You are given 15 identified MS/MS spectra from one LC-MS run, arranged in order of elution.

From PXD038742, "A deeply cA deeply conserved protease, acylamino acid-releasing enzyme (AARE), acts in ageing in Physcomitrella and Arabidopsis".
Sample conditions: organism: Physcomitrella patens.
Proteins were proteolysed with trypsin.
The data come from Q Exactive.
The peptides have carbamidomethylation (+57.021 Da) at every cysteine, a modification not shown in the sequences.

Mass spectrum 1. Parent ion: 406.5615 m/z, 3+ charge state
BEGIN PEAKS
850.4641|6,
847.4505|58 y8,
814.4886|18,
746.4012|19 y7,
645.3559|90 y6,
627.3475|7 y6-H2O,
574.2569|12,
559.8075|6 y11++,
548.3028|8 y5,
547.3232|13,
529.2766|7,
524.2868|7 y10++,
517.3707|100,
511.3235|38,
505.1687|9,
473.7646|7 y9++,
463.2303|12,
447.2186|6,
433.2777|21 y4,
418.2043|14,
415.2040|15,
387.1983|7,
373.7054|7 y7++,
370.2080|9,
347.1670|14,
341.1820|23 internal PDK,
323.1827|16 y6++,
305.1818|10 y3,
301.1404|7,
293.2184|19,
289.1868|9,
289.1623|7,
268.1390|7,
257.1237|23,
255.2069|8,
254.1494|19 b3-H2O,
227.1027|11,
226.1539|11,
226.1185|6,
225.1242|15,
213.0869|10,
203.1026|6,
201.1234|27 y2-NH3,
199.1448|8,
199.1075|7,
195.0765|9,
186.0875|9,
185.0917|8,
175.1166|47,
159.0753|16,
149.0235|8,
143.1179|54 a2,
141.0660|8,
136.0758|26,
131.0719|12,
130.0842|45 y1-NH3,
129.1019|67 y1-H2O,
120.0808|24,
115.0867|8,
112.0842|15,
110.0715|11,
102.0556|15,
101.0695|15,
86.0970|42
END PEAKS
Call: VATVTTPDKSAK
Probability: 99%
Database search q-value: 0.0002

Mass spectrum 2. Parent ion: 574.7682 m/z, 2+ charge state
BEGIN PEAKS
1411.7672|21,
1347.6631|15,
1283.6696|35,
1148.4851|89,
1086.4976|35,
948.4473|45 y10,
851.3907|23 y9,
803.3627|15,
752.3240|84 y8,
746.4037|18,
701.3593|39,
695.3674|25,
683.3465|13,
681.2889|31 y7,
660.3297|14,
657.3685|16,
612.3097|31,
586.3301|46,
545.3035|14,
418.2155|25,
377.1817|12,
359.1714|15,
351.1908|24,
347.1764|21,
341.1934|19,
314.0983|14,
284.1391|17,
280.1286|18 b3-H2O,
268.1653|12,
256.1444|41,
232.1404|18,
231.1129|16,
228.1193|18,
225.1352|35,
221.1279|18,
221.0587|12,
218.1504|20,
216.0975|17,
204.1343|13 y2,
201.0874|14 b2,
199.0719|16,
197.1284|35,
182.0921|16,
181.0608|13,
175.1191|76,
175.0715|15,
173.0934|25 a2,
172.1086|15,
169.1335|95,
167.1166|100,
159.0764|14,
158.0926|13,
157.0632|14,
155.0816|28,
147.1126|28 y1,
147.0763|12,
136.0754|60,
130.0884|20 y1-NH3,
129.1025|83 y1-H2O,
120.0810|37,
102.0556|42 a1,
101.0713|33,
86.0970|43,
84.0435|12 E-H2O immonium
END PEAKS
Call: EAPVASMDGSGK
Probability: 99%
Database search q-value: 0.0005

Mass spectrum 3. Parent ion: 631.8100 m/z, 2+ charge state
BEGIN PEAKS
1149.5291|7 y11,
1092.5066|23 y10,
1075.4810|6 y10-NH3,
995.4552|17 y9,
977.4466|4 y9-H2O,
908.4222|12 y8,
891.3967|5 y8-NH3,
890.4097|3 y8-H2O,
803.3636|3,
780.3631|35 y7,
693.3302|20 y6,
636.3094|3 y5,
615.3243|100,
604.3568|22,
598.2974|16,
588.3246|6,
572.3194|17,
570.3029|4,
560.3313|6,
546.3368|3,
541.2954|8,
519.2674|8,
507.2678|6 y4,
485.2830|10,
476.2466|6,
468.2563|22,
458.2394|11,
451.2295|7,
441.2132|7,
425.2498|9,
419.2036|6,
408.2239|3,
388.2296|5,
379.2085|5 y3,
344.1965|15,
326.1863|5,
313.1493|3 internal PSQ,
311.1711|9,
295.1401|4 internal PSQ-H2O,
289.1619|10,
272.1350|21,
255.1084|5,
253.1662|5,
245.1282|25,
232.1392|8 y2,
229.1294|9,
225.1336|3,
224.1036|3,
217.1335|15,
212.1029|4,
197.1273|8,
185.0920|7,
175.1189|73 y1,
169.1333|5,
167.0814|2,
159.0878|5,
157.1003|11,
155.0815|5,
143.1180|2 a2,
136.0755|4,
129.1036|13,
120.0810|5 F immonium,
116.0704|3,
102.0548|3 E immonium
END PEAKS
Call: LGPSQSGEQFGR
Probability: 99%
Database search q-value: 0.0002

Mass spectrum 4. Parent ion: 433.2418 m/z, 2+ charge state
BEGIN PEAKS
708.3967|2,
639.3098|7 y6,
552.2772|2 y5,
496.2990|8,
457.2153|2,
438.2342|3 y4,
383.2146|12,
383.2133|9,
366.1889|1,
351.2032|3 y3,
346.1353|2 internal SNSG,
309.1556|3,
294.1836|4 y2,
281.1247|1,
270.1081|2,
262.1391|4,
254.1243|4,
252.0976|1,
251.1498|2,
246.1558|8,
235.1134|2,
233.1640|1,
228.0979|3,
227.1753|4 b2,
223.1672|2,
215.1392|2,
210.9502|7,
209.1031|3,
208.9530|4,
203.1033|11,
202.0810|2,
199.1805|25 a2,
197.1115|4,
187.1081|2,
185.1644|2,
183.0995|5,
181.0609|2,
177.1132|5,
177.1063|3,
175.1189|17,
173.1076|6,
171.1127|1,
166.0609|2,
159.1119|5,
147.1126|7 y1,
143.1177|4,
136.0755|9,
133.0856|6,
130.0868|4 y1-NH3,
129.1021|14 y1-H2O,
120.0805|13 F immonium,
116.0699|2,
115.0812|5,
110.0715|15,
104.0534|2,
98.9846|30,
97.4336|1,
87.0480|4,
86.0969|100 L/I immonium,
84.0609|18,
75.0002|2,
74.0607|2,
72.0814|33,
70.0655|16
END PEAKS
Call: LLSNSGFK
Probability: 99%
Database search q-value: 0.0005

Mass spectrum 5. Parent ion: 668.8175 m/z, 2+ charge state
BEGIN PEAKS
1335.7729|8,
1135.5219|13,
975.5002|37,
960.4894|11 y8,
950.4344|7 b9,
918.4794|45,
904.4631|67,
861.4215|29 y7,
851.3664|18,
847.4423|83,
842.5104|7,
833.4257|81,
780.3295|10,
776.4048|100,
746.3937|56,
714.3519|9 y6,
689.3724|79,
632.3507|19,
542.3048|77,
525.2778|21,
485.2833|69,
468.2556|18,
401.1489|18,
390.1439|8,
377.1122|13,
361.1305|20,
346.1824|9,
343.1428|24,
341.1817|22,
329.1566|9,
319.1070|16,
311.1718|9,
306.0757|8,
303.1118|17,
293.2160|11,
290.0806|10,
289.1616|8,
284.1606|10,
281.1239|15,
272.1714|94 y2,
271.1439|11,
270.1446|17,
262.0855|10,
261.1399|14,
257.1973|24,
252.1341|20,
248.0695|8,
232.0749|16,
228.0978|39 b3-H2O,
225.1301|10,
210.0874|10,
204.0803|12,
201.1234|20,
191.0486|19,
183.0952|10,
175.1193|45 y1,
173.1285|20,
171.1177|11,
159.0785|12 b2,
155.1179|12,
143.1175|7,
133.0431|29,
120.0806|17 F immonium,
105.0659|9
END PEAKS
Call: ASSMVFQAQDPR
Probability: 99%
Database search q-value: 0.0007

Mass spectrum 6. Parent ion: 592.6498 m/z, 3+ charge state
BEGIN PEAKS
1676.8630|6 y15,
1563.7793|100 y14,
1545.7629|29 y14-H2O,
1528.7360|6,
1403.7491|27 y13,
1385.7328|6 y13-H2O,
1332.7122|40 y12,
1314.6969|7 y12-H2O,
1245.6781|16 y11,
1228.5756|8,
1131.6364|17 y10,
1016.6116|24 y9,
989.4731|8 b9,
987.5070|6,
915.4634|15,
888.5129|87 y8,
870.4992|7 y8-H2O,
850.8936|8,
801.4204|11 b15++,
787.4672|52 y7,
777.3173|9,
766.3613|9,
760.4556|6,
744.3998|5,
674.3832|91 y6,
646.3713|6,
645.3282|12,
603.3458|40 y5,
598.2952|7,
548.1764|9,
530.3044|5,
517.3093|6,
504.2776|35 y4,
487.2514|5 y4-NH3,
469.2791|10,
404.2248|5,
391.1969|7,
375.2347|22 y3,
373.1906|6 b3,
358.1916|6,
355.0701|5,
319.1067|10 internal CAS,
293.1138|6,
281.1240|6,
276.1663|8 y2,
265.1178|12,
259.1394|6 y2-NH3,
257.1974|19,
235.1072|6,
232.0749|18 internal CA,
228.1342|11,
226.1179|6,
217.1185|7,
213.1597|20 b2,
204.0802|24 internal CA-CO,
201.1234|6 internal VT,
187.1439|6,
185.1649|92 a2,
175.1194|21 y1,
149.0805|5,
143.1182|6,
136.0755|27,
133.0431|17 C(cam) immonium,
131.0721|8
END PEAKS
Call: VICASNDKTIAVEVTR
Probability: 99%
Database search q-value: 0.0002

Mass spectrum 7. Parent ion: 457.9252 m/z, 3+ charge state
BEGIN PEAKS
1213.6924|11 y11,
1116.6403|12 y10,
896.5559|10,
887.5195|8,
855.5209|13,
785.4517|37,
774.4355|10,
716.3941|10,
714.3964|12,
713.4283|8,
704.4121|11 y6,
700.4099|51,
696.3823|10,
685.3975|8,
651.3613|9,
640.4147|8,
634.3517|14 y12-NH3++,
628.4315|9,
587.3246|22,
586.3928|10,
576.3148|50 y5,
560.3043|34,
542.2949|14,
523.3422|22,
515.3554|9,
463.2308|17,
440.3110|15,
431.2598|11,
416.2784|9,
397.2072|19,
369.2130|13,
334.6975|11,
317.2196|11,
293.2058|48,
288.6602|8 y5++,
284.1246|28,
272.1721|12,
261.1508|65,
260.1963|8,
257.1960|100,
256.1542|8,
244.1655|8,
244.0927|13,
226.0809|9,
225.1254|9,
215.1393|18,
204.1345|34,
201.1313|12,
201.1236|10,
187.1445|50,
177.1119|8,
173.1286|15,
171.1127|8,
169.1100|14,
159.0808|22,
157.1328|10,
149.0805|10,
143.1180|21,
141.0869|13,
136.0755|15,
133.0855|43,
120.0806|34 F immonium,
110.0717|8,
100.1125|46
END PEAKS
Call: SAPGEIIKPGQFK
Probability: 90%
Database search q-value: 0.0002
Further peaks fit a co-eluting peptide: KWIAGTGVENIGK/3 at m/z 458.26, with 204.1345 = y2 | 317.2196 = y3 | 431.2598 = y4 | 560.3043 = y5 | 714.3964 = b7 | 716.3941 = y7

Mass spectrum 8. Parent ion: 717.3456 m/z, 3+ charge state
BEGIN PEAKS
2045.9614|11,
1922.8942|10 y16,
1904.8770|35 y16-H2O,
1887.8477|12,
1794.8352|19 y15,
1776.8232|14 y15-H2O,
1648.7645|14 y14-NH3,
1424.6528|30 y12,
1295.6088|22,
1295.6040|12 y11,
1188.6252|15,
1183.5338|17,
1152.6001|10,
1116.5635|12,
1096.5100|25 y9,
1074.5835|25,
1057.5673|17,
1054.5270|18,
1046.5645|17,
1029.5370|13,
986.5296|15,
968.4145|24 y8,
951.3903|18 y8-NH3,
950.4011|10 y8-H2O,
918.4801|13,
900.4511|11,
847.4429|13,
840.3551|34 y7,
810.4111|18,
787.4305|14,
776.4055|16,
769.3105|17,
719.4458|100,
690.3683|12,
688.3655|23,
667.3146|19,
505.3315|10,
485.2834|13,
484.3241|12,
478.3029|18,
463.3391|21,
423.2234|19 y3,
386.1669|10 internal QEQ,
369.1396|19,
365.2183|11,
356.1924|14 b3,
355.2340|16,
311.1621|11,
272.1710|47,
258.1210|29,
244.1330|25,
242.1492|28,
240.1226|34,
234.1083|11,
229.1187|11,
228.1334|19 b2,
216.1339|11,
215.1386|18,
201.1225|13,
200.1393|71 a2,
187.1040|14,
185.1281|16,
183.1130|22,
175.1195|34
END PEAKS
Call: NLQEQLEAQKQACADFEK
Probability: 99%
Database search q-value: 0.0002

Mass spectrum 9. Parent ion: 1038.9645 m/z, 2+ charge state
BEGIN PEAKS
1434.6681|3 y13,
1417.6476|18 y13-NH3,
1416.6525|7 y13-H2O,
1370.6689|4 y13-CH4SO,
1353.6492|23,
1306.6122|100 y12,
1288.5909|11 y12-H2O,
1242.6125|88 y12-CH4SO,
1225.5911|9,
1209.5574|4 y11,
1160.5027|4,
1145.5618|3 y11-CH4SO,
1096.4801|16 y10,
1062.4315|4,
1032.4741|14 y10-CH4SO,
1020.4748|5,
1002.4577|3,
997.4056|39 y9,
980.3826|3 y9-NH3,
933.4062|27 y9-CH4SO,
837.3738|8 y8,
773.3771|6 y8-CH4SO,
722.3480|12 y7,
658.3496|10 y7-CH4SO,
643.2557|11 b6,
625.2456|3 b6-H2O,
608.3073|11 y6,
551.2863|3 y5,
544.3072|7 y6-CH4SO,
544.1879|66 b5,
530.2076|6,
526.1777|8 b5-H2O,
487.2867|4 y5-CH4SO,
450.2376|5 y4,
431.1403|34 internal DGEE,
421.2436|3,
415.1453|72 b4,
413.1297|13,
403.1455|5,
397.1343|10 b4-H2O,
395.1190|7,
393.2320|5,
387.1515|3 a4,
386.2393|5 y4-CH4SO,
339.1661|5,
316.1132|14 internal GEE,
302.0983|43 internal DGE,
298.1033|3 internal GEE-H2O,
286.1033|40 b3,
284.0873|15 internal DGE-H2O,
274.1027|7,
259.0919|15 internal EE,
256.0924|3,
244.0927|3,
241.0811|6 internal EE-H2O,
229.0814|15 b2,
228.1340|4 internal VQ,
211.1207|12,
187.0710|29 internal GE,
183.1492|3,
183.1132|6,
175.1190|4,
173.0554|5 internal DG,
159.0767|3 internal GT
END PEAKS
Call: (ac)-ADGEEVQPLVCDNGTGM(ox)VK
Probability: 99%
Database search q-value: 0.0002

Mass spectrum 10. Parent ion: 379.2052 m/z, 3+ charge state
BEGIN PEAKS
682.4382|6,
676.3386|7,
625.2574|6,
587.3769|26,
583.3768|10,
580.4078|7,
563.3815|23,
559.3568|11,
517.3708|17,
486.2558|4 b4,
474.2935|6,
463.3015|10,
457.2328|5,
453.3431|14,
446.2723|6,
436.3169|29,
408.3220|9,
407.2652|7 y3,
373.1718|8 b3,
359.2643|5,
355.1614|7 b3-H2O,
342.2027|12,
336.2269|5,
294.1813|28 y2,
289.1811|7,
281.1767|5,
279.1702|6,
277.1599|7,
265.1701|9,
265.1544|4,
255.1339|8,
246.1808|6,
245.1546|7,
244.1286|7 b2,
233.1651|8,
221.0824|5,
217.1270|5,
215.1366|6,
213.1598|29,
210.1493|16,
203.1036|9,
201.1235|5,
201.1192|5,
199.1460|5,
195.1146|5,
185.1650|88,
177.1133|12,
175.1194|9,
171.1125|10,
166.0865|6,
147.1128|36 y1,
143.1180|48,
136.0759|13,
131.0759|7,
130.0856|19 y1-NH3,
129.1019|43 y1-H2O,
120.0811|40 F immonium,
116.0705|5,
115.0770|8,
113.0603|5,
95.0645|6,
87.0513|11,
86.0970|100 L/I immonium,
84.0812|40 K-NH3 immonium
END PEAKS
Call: DKELNELFK
Probability: 99%
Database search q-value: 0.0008

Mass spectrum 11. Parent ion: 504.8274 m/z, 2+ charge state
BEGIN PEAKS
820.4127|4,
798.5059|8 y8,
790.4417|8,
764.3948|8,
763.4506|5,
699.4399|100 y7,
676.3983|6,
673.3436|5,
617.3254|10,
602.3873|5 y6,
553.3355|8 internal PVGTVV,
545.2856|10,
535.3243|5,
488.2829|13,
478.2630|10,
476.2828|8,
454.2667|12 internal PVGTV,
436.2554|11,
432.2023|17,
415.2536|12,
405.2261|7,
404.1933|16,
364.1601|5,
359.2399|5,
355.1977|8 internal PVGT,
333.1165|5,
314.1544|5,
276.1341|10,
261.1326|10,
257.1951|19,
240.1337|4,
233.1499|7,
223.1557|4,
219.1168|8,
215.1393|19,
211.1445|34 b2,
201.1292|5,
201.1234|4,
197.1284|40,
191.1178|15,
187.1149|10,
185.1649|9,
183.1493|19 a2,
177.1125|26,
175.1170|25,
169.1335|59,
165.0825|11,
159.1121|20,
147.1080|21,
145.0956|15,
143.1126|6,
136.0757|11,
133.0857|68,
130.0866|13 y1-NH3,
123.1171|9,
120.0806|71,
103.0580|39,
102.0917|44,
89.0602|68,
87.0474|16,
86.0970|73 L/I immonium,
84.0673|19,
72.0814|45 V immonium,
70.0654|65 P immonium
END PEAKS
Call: IPVPVGTVVK
Probability: 90%
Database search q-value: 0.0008

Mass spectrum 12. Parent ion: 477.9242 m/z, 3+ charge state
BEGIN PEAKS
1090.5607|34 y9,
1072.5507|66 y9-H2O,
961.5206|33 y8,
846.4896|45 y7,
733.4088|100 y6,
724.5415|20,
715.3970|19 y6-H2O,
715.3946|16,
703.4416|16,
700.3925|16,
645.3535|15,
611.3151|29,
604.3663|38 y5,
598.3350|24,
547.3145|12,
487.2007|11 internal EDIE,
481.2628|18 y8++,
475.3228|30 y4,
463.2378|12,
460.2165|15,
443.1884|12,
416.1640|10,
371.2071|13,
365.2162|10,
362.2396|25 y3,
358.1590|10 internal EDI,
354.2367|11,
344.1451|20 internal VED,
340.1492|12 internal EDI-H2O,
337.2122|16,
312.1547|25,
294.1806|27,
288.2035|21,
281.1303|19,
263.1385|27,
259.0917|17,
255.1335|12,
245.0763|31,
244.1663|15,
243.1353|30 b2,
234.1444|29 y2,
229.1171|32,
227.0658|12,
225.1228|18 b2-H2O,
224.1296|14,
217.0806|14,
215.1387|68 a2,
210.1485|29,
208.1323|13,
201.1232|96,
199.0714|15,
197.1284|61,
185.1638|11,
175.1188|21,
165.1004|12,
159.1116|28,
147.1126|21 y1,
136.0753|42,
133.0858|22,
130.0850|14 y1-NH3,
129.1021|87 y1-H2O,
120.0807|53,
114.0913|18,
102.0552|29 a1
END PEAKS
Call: ELVEDIEELKSK
Probability: 99%
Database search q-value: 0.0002

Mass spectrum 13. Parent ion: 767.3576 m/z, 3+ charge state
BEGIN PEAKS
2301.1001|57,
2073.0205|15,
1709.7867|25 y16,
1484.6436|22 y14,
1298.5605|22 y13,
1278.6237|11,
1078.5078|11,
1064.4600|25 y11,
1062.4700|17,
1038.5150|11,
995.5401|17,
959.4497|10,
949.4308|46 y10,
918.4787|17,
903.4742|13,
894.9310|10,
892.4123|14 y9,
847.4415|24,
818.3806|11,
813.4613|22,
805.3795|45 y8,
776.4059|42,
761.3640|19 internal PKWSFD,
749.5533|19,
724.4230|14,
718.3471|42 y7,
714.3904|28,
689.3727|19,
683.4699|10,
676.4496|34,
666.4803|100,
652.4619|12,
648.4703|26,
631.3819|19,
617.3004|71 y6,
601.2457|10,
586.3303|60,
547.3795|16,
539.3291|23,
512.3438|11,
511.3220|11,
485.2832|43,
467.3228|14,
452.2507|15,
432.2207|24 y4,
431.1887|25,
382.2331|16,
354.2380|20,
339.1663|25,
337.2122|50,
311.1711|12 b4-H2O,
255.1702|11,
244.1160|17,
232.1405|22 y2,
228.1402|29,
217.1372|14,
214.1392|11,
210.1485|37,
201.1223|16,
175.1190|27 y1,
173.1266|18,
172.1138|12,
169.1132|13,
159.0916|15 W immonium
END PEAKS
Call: AGSLDFPKWSFDGSSTGQAEGR
Probability: 99%
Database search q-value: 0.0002

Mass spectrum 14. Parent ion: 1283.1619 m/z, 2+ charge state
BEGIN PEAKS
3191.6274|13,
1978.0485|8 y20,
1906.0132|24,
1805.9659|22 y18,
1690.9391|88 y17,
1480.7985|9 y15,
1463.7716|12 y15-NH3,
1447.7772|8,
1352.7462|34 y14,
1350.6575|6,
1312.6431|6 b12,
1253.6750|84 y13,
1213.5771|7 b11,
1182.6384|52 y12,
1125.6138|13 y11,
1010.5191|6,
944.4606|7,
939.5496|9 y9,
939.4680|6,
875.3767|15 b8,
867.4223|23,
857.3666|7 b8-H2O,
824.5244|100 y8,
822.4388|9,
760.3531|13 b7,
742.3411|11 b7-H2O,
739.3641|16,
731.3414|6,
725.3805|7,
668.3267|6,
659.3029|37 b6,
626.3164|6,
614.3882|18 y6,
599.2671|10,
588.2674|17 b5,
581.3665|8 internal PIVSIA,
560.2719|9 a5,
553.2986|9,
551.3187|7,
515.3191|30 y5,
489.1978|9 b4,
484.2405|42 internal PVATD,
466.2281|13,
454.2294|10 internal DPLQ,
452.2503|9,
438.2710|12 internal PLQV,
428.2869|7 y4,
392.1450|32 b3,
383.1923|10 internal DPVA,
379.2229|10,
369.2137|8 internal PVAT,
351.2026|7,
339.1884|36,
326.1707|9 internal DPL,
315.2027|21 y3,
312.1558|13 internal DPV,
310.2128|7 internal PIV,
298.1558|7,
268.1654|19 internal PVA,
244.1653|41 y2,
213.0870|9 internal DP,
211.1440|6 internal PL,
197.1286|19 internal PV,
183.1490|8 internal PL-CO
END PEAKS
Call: FEDPVATDPLQVAGGEDPIVSIAPK
Probability: 99%
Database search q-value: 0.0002

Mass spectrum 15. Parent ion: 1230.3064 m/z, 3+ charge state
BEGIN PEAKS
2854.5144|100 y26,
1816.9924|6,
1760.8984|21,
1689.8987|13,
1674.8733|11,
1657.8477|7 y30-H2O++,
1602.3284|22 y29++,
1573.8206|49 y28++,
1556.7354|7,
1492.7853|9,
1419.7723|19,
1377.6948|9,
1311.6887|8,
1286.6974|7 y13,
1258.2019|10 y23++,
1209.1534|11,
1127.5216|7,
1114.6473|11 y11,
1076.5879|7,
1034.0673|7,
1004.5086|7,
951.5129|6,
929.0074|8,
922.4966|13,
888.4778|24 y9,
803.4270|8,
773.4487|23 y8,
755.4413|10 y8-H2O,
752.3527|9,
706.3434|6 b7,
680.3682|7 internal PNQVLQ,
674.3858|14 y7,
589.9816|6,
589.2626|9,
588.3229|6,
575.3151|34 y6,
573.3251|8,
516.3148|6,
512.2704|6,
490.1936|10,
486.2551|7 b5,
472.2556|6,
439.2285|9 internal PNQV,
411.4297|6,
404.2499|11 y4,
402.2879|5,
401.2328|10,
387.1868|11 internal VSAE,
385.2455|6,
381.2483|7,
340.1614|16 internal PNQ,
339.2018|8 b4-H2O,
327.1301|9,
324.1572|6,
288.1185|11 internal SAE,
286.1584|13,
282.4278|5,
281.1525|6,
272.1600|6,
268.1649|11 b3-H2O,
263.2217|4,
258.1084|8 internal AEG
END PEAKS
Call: VVSAEGYEPNQVLQLEEIFKEGDLIDVVGNSIGK
Probability: 90%
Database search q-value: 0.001